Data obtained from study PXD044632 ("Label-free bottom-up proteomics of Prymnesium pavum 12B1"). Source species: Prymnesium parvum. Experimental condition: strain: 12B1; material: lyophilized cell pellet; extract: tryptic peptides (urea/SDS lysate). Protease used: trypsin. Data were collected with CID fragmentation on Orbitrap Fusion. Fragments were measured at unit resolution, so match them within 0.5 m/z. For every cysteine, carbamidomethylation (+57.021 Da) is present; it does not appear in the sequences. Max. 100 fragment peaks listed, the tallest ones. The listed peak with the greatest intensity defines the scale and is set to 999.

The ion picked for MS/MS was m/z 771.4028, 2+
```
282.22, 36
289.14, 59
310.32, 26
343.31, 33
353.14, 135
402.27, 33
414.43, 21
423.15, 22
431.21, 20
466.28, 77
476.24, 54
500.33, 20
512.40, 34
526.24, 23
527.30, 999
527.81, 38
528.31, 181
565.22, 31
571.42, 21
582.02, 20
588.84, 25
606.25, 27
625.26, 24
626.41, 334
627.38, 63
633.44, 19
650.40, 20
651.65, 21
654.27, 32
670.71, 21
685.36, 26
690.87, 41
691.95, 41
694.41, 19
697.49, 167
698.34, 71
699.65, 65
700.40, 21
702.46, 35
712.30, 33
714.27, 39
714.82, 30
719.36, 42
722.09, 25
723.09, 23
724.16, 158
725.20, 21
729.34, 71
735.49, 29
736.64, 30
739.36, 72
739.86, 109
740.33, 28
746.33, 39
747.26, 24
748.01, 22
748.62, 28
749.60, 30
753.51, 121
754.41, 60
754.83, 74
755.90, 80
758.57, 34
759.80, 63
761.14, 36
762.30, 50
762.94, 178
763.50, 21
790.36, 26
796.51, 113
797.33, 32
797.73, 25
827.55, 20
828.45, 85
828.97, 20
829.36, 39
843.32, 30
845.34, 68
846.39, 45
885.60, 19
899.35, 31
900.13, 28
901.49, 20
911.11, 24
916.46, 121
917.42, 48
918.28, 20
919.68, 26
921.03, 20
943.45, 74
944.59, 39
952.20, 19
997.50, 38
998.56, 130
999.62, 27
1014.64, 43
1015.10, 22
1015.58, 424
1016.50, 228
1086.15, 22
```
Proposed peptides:
1) AVDNQAFVAVPSPAR - 99%
Modifications: none
Calculated monoisotopic mass: 1540.7998 Da
Precursor error: -5.7 ppm
Intensity explained: 50%
Cleavages seen: 6 of 14
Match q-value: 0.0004
Annotation:
  343.31 y3
  527.30 y5
  528.31 b5
  571.42 a6
  626.41 y6
  627.38 y6 iso1
  697.49 y7
  698.34 y7 iso1
  729.34 b7-17
  746.33 b7
  747.26 b7 iso1
  796.51 y8
  797.33 y8 iso1
  828.45 b8-17
  916.46 b9
  917.42 b9 iso1
  998.56 b10-17
  999.62 b10-17 iso1
  1014.64 y10
  1015.58 b10
  1016.50 b10 iso1